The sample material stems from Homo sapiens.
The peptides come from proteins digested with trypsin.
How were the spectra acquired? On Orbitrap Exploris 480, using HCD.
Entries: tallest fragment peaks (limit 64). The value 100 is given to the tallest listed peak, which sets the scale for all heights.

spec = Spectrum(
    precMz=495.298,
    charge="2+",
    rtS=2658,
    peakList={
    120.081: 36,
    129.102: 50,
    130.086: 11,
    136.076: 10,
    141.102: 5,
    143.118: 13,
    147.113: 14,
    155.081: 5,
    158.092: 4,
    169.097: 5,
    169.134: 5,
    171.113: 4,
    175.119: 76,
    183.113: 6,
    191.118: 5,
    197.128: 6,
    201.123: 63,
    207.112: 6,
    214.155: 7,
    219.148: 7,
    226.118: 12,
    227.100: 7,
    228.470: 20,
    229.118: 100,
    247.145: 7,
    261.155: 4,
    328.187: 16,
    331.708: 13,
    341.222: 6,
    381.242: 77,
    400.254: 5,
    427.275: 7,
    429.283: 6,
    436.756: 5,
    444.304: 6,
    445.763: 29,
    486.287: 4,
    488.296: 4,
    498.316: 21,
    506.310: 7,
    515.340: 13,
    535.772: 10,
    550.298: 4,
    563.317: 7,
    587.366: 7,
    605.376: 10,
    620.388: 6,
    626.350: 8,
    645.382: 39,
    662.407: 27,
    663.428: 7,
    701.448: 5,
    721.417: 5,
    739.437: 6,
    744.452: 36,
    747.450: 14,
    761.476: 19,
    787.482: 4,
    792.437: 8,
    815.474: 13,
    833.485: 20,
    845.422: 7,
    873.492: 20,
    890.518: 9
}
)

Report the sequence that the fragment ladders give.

Precursor m/z = 495.298, charge = 2+, neutral mass = 988.581 Da.

We read the y series from the C-terminus, starting from water plus a proton (19.018):
y1 175.119: +156.101 = R
y3 444.304: +269.185 = maybe L/I + R; order not shown
y4 515.340: +71.036 = A
y5 662.407: +147.067 = F
y6 761.476: +99.069 = V
y7 890.518: +129.042 = E
What remains between the final y ion and the whole peptide (MH+)? 99.07 = V

We read the b series from the N-terminus, starting from a proton (1.007):
b2 229.118: +228.111 = maybe D + L/I, or E + V, or M + P; order not shown
b3 328.187: +99.069 = V
b? 815.474: +487.287 = a gap (residues unknown)
Final b -> MH+ less water: 156.10 = R

So far the sequence reads VEVFA[269.185 Da]R, with masses in place of the unread parts.

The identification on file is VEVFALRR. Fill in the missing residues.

LR accounts for the 269.185 gap (calc. 269.185).
Whole peptide: calculated 988.582 Da, measured 988.581.

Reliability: 0.99
Peak assignments:
120.08: imm. F
158.09: y1-NH3
175.12: y1
201.12: a2
219.15: int. VF-CO
229.12: b2
247.15: int. VF
328.19: b3
331.71: y5++
381.24: y6++
427.28: y3-NH3
436.76: y7-H2O++
444.30: y3
445.76: y7++
486.29: parent-H2O++
488.30: int. FALR
498.32: y4-NH3
515.34: y4
645.38: y5-NH3
662.41: y5
744.45: y6-NH3
761.48: y6
787.48: a7
815.47: b7
873.49: y7-NH3
890.52: y7